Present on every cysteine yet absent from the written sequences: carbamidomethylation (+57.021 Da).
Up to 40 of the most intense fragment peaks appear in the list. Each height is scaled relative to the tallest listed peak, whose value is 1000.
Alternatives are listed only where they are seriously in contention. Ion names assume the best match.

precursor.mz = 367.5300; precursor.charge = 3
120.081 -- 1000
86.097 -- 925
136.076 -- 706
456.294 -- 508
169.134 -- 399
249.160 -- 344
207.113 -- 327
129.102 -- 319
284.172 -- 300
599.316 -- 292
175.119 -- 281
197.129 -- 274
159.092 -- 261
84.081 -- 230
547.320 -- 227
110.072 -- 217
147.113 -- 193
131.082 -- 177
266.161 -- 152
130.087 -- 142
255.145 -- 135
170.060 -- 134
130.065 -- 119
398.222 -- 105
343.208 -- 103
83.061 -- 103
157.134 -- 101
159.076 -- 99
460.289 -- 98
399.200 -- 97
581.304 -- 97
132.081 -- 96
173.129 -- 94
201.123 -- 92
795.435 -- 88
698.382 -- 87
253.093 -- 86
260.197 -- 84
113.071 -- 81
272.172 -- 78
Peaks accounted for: y1 (147.113), y2 (284.172), y3 (399.200), y5 (599.316), y6 (698.382), y7 (795.435), y7(2+) (398.222), b2 (159.076), y1-18 (129.102), y1-17 (130.087), y2-18 (266.161), y5-18 (581.304), a2 (131.082), immonium K-17 (84.081), immonium H (110.072), immonium F (120.081)
Leading candidate: ASFPVTVDHK 99%
Modifications: none; Molecular formula: C50H77N13O15; Intensity explained: 39%; Backbone bonds with an ion: 7 of 9; Precursor neutral mass: 1099.568 Da; Order not shown by the fragments: A1-S2, T6-V7

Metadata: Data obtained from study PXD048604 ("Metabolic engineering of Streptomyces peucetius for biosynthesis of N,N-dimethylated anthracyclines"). The sample was taken from Streptomyces peucetius subsp. caesius. Protease for the digest: trypsin. Recorded with HCD fragmentation (instrument: Q Exactive HF).